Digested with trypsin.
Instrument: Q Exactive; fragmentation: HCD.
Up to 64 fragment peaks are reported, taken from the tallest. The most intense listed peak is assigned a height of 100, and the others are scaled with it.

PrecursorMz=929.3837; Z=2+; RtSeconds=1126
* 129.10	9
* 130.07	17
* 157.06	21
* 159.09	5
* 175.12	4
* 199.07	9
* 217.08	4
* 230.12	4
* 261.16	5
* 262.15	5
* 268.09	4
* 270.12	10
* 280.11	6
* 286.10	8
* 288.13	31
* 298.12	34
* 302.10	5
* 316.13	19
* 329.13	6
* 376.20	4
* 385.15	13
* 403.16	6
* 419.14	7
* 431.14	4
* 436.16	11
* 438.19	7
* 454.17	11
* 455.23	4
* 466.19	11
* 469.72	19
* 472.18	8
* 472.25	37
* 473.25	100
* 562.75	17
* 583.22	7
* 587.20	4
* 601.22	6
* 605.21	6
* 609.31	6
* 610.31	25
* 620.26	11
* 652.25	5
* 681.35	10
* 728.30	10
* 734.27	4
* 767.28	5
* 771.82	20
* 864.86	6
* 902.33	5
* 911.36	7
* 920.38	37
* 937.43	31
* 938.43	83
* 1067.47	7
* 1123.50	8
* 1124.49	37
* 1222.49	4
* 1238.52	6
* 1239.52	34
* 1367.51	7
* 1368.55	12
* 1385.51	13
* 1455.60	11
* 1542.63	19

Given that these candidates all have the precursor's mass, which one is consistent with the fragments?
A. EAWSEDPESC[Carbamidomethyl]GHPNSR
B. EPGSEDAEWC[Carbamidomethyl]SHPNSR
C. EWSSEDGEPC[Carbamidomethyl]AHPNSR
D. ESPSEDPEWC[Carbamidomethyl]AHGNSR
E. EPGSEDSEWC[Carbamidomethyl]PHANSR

EWSSEDGEPC[Carbamidomethyl]AHPNSR, labeled C. In terms of matched b and y ions, the counts are 7 for A, 7 for B, 22 for C, 5 for D and 5 for E.

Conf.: 0.99
Labelled peaks: 159.09 [Imm-W] | 175.12 [y1] | 199.07 [internal SE-H2O] | 217.08 [internal SE] | 262.15 [y2] | 288.13 [a2] | 298.12 [b2-H2O] | 302.10 [internal EDG] | 316.13 [b2] | 329.13 [internal PC[Carbamidomethyl]A] | 376.20 [y3] | 385.15 [b3-H2O] | 403.16 [b3] | 419.14 [internal SSED] | 431.14 [internal EDGE] | 466.19 [internal PC[Carbamidomethyl]AH] | 469.72 [y8++] | 472.18 [b4-H2O] | 473.25 [y4] | 562.75 [y10++] | 601.22 [b5-H2O] | 610.31 [y5] | 620.26 [y11++] | 681.35 [y6] | 728.30 [y13++] | 734.27 [b6] | 771.82 [y14++] | 864.86 [y15++] | 920.38 [parent-H2O++] | 938.43 [y8] | 1067.47 [y9] | 1124.49 [y10] | 1222.49 [y11-NH3] | 1239.52 [y11] | 1385.51 [b12] | 1455.60 [y13] | 1542.63 [y14]